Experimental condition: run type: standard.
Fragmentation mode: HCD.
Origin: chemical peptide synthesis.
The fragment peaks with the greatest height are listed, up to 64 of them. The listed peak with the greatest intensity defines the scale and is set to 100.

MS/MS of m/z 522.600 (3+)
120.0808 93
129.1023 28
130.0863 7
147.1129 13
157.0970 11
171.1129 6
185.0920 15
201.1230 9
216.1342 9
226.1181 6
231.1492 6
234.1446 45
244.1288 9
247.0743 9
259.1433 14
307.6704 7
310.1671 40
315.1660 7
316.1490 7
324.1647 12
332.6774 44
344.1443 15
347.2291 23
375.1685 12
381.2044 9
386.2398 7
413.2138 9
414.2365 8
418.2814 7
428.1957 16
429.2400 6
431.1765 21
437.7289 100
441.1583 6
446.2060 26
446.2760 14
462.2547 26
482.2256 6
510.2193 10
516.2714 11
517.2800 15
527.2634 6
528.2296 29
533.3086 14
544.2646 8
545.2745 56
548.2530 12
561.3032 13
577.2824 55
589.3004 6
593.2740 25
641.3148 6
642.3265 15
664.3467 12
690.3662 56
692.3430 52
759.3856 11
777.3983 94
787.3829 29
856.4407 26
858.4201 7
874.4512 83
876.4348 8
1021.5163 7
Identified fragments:
* 147.1129 = y1
* 234.1446 = y2
* 347.2291 = y3
* 462.2547 = y4
* 577.2824 = y5
* 690.3662 = y6
* 777.3983 = y7
* 874.4512 = y8
* 437.7289 = y8++
* 1021.5163 = y9
* 247.0743 = b2
* 375.1685 = b3
* 446.2060 = b4
* 545.2745 = b5
* 692.3430 = b6
* 876.4348 = b8
* 129.1023 = y1-H2O
* 130.0863 = y1-NH3
* 216.1342 = y2-H2O
* 759.3856 = y7-H2O
* 856.4407 = y8-H2O
* 428.1957 = b4-H2O
* 527.2634 = b5-H2O
* 858.4201 = b8-H2O
* 544.2646 = b10-NH3++
* 517.2800 = a5
* 664.3467 = a6
* 157.0970 = internal PS-CO
* 171.1129 = internal AV
* 185.0920 = internal PS
* 201.1230 = internal SL
* 244.1288 = internal DK
* 315.1660 = internal DKA
* 316.1490 = internal SLD
* 344.1443 = internal LDD
* 414.2365 = internal DKAV
* 431.1765 = internal SLDD
* 446.2760 = internal KAVF
* 528.2296 = internal PSLDD
* 641.3148 = internal PSLDDI
* 120.0808 = imm(F)
Putative peptide: MDKAVFPSLDDISK, probability 99%
Modifications: none
Backbone bonds with an ion: 12 of 13
Neutral mass: 1564.778 Da
Order not fixed by the main ion series: M1-D2